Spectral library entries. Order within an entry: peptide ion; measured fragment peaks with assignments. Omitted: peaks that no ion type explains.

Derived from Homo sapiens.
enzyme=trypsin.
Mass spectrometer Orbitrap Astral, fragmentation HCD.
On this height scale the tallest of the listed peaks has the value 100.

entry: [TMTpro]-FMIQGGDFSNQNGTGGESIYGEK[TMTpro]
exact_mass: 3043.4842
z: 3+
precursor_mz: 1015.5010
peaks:
305.213 (int. 15) (tag ion)
451.319 (int. 46) (y1)
452.285 (int. 21) (b1)
580.362 (int. 16) (y2)
583.324 (int. 45) (b2)
637.385 (int. 31) (y3)
668.414 (int. 16) (a3)
696.415 (int. 51) (b3)
800.449 (int. 100) (y4)
824.466 (int. 39) (b4)
982.544 (int. 15) (y6-H2O)
1053.539 (int. 46) (b7)
1186.625 (int. 22) (y8)
1401.691 (int. 17) (b10)
END
Estimated confidence: very strong